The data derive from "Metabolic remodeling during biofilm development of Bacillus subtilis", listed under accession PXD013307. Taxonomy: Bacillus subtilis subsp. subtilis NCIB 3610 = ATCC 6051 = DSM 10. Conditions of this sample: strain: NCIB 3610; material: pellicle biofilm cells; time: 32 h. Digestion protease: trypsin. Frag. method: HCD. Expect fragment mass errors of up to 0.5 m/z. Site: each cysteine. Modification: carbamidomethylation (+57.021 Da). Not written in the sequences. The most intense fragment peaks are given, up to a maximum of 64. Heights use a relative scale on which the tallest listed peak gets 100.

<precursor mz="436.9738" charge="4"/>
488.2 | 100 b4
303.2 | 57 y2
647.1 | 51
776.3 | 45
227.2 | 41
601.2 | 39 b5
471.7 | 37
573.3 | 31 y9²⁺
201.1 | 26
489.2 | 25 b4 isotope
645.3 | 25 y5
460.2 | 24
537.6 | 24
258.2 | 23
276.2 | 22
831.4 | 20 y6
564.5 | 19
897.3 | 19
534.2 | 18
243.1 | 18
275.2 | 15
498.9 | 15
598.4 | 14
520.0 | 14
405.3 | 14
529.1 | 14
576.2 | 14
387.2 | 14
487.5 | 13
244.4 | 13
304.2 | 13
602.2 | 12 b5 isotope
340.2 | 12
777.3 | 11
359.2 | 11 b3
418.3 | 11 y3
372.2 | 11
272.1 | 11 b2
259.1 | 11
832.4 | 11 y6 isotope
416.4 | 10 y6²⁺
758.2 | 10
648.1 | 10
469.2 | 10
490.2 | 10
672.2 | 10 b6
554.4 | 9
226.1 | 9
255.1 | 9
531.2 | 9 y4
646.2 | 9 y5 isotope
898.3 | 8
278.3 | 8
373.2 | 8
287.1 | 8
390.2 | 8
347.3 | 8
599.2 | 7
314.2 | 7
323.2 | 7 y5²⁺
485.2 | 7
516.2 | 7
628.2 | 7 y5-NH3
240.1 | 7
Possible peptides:
1) DRSEIANQWNLDKR 0.99
Mods: none
Bonds covered: 10 of 13
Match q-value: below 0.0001
From protein: Glycerol kinase (glpK, P18157)
Residues: 455-468
Species: Bacillus subtilis
Order not shown by the fragments: D1-R2, N7-Q8, K13-R14